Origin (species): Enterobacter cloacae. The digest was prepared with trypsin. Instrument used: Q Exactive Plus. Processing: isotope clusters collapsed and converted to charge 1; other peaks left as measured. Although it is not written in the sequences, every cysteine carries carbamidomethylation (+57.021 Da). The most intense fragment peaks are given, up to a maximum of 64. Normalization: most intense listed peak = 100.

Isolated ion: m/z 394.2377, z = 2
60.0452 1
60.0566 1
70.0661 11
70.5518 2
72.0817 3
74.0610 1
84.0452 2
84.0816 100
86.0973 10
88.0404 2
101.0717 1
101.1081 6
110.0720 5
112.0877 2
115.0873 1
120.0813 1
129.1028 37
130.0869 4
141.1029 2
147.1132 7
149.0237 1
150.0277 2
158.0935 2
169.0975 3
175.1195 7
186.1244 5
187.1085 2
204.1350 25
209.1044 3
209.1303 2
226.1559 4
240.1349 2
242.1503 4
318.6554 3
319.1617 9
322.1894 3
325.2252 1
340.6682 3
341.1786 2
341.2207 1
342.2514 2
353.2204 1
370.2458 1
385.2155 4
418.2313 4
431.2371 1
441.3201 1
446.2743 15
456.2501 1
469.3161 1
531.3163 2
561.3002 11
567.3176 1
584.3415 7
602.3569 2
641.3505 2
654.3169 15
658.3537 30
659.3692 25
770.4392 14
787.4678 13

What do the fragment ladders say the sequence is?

Precursor m/z 394.2377 at 2+ works out to 786.461 Da neutral mass.

Starting from water plus a proton (19.018), the y series reads from the C-terminus:
y1 147.1132: +128.0954 = K
y2 204.1350: +57.0218 = G
y3 319.1617: +115.0267 = tentatively D
y4 418.2313: +99.0696 = V
y5 531.3163: +113.0850 = L/I
y6 602.3569: +71.0406 = A
y7 659.3692: +57.0123 = G
From the last y ion to the whole peptide (MH+): 128.10 = K

b series read N-terminus first; origin at a proton (1.007):
b2 186.1244: +185.1171 = a gap, perhaps G + K
b4 370.2458: +184.1214 = a gap, perhaps A + L/I
b5 469.3161: +99.0703 = V
b6 584.3415: +115.0254 = tentatively D
From the final b ion to the full peptide (MH+, water subtracted): 185.12 = a gap, perhaps G + K

Combined: KGALV[gap 115.0254]GK. These steps give only the mass of each gap. Each L may be isoleucine.

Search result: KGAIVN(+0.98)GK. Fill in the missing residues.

N(+0.98) weighs 115.027, for the gap of 115.0254.
Its calculated mass is 786.460 Da, and the precursor gives 786.461.

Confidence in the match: 99%
Peak assignments:
- 72.08: Imm-V
- 84.08: Imm-K-NH3
- 86.10: Imm-L/I
- 101.11: a1
- 129.10: y1-H2O
- 130.09: y1-NH3
- 147.11: y1
- 169.10: b2-NH3
- 186.12: b2
- 187.11: y2-NH3
- 204.14: y2
- 226.16: b5-H2O²⁺
- 240.13: b3-NH3
- 242.15: GAI internal
- 319.16: y3
- 341.22: GAIV internal
- 342.25: a4
- 353.22: b4-NH3
- 370.25: b4
- 418.23: y4
- 441.32: a5
- 469.32: b5
- 531.32: y5
- 567.32: b6-NH3
- 584.34: b6
- 602.36: y6
- 659.37: y7
- 787.47: precursor